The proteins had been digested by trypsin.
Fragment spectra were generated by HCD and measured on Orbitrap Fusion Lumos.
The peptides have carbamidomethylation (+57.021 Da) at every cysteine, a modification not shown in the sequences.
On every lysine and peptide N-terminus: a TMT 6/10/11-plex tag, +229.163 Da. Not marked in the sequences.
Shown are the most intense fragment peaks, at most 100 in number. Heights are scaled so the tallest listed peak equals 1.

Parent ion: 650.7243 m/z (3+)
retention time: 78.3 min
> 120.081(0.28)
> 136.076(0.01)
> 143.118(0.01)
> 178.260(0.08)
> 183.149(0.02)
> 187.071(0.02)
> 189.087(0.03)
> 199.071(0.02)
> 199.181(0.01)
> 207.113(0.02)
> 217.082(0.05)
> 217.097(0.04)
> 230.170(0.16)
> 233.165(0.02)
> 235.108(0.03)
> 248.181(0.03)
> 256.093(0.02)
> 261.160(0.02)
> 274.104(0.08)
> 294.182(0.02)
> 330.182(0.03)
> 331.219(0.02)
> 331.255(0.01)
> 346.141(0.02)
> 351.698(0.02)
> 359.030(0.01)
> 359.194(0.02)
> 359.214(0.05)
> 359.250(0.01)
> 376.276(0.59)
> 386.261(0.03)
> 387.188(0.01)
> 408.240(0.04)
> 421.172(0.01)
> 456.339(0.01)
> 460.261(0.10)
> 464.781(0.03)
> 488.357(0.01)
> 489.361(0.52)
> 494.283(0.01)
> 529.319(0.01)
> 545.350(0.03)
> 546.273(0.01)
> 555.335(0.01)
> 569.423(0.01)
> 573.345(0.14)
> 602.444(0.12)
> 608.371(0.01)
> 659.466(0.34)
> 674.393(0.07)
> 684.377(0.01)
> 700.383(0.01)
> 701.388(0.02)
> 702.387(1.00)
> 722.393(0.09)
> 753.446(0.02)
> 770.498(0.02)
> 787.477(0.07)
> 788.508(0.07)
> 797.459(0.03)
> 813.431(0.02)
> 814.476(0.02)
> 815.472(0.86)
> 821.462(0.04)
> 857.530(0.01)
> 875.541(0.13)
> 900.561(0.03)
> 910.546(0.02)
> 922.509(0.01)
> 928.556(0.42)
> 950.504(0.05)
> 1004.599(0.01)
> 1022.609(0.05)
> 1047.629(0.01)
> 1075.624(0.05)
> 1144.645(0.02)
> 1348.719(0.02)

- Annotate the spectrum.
  376.28 y1, 489.36 y2, 602.44 y3, 659.47 y4, 788.51 y5, 875.54 y6, 1022.61 y7, 359.21 b1, 460.26 b2, 573.35 b3, 702.39 b4, 815.47 b5, 928.56 b6, 1075.62 b7, 1348.72 b10, 359.25 y1-NH3, 770.50 y5-H2O, 857.53 y6-H2O, 1004.60 y7-H2O, 787.48 y12-H2O^2, 555.34 b3-H2O, 684.38 b4-H2O, 797.46 b5-H2O, 910.55 b6-H2O, 1144.65 b8-H2O, 331.22 a1, 545.35 a3, 674.39 a4, 900.56 a6, 1047.63 a7, 187.07 internal EG, 189.09 internal SE-CO, 199.07 internal SE-H2O, 207.11 internal FS-CO, 217.08 internal SE, 217.10 internal FS-H2O, 233.17 internal LF-CO, 235.11 internal FS, 256.09 internal SEG-H2O, 261.16 internal LF, 274.10 internal SEG, 387.19 internal SEGL, 421.17 internal FSEG, 120.08 immonium F, 230.17 intact tag

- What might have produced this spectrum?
  * ETIEILFSEGLIK, 0.99

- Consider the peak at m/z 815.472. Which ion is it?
  m/z 815.472, ion b5, the first 5 residues (ETIEI), charge 1+.

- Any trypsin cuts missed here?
  Count: 0.

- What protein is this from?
  Exosome RNA helicase MTR4 (Mtrex, A0A061ICN7), residues 464 to 476.

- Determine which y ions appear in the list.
  y1, y2, y3, y4, y5, y6 and y7.